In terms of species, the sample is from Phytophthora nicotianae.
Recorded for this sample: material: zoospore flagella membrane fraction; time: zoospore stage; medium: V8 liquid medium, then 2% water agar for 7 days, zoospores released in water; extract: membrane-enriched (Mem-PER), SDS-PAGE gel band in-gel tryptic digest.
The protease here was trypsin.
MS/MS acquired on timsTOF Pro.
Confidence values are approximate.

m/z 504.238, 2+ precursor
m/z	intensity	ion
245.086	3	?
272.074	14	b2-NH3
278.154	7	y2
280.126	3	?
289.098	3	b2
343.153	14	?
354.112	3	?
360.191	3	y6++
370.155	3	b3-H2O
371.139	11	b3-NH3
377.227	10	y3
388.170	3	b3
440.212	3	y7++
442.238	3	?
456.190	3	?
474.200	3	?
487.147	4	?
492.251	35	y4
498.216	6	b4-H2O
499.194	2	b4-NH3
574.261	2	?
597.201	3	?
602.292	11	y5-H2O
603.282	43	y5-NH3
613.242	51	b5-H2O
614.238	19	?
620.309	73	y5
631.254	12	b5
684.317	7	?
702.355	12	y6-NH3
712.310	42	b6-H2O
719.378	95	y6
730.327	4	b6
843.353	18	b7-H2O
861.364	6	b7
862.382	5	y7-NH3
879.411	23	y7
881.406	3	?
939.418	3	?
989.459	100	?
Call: QC(+57.02)VQDVMK [99%]
PTMs: carbamidomethylation on C2
Monoisotopic mass: 1006.4576 Da
Cleavages seen: 7 of 7
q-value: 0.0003
Source protein: Elicitin protein SOL2C-D-E (AM587_10014424, W2GDH4)
Position in protein: 43-50
Precursor neutral mass: 1006.461 Da
Residues whose order the peaks leave open: none